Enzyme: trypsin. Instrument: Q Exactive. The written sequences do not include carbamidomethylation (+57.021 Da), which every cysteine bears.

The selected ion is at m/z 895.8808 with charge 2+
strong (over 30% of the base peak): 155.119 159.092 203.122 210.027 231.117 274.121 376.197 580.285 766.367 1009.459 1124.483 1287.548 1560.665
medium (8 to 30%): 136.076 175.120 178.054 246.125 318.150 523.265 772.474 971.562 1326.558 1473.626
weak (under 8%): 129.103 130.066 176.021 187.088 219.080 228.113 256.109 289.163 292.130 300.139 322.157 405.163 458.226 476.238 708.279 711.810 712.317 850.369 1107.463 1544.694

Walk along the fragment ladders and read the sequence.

With a charge of 2+, the precursor at m/z 895.8808 amounts to 1789.747 Da as a neutral molecule.

y series, reading in from the C-terminus, initial value water plus a proton (19.018):
y1 175.120: +156.102 = R
y2 289.163: +114.043 = N
y3 376.197: +87.034 = S
y4 523.265: +147.068 = F
y5 580.285: +57.020 = G
y6 766.367: +186.082 = W
y8 1009.459: +243.092 = a gap that fits D + Q, or E + N, or G + W (order open)
y9 1124.483: +115.024 = D
y10 1287.548: +163.065 = Y
y11 1473.626: +186.078 = W
y12 1560.665: +87.039 = S
Step from the last y ion to MH+: 230.09 = a gap that fits E + T, or M + V (order open)

We read the b series from the N-terminus, starting from a proton (1.007):
b2 231.117: +230.110 = a gap that fits E + T, or M + V (order open)
b3 318.150: +87.033 = S

That gives [230.110 Da]SWYD[243.092 Da]WGFSNR; these steps do not settle the rest.

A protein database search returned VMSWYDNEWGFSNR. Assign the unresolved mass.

VM weighs 230.109, for the gap of 230.110.
NE weighs 243.086, for the gap of 243.092.
Its calculated mass is 1789.752 Da, and the precursor gives 1789.747.

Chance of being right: 0.99
Matched peaks: Imm-Y 136.076, Imm-W 159.092, y1 175.120, a2 203.122, int MS 219.080, b2 231.117, int SW-CO 246.125, int SW-H2O 256.109, int SW 274.121, y2 289.163, int GFS 292.130, b3-H2O 300.139, b3 318.150, y3 376.197, int MSW 405.163, y4 523.265, y5 580.285, y6 766.367, y8 1009.459, y9-NH3 1107.463, y9 1124.483, y10 1287.548, y11 1473.626, y12 1560.665